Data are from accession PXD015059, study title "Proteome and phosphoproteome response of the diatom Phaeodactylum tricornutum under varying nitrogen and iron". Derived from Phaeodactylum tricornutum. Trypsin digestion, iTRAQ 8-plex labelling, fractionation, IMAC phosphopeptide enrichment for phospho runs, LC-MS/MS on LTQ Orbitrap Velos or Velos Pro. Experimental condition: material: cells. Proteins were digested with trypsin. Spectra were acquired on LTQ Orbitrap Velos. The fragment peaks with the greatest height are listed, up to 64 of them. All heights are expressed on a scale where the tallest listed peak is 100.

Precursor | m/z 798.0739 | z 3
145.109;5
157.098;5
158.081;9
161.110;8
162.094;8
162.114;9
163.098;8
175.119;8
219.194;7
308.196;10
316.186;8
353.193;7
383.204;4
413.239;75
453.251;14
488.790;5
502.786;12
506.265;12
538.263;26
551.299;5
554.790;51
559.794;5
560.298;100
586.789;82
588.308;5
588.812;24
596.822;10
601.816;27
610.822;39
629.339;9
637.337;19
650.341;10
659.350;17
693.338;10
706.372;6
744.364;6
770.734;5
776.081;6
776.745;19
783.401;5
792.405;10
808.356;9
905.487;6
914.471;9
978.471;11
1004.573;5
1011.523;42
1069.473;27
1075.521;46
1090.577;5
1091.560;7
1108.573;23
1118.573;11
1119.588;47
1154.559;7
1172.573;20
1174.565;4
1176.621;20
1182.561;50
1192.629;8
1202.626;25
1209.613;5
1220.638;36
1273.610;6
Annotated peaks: 175.119 -> y1 +R | 693.338 -> y6 | 808.356 -> y7 +D | 978.471 -> y9 +GI | 1075.521 -> y10 +P | 538.263 -> y10++ | 1172.573 -> y11 +P | 586.789 -> y11++ | 1273.610 -> y12 +T | 744.364 -> y14++ +VD | 353.193 -> b3++ +(itraq8)-ERD | 905.487 -> b5 +VT | 453.251 -> b5++ | 1004.573 -> b6 +V | 502.786 -> b6++ | 1119.588 -> b7 +D | 560.298 -> b7++ | 1220.638 -> b8 +T | 610.822 -> b8++ | 659.350 -> b9++ +P | 629.339 -> y6-CH4SO | 914.471 -> y9-CH4SO | 1011.523 -> y10-CH4SO | 506.265 -> y10-CH4SO++ | 1108.573 -> y11-CH4SO | 1154.559 -> y11-H2O | 554.790 -> y11-CH4SO++ | 1209.613 -> y12-CH4SO | 551.299 -> b7-H2O++ | 1202.626 -> b8-H2O | 601.816 -> b8-H2O++ | 650.341 -> b9-H2O++ | 776.745 -> precursor-CH4SO+++ | 792.405 -> precursor-NH3+++
Leading candidate: (itraq8)-ERDVTVDTPPGIDNGM(ox)SLR
Match probability: 0.99
Formula: C92[13C]7H166N29[15N]O36S | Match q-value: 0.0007 | Protein: J domain-containing protein (PHATRDRAFT_12140, B7FY83) | Position in protein: 161-179 | Precursor neutral mass: 2391.200 Da | Order not fixed by the main ion series: E1-D3, V4-T5, G11-I12, N14-L18